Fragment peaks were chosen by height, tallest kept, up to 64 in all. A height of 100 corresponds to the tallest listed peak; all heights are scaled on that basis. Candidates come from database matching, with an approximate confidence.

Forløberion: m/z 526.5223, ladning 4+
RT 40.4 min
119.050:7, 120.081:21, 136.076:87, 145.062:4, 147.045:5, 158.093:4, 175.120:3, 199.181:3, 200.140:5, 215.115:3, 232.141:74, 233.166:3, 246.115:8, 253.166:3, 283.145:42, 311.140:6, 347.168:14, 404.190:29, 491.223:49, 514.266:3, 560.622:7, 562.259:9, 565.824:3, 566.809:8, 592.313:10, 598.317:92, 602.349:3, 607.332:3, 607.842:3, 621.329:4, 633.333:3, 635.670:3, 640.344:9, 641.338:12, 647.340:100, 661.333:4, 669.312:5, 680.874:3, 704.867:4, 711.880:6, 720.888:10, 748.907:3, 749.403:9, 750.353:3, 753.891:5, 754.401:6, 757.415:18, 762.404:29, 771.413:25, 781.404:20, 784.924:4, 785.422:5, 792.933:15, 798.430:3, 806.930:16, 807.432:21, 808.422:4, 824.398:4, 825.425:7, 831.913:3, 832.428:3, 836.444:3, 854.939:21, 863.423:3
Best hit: YFIRDEFLRISTASGDGR [very strong, 99%]
Mods: none
Calculated mass: 2102.0545 Da
Mass error: +2.7 ppm
Explained intensity: 77%
Cleavages seen: 14 of 17
Protein: Guanine nucleotide-binding protein G(s) subunit alpha isoforms short (GNAS, P63092)
Location: 339-356
Fragment ions:
ion	m/z
y17+++	647.340
y16+++	598.317
Imm-Y	136.076
y2	232.141
y5	491.223
a2	283.145
b12-H2O++	762.404
y4	404.190
b12++	771.413
b13++ isotope	807.432
Imm-F	120.081
b13++	806.930
y3	347.168
b11++	720.888
y12++	640.344
y6	562.259
y11++	566.809
y5++	246.115
y15+++	560.622
b2	311.140
b11-H2O++	711.880
b6	824.398
y13++	704.867
y1-NH3	158.093
SG internal	145.062
y1	175.120
y15-NH3++	831.913
y2-NH3	215.115
IRDE internal	514.266
y9	863.423

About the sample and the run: The sample derives from Homo sapiens. Enzymatic digestion was performed using trypsin. Ion dissociation was performed by HCD.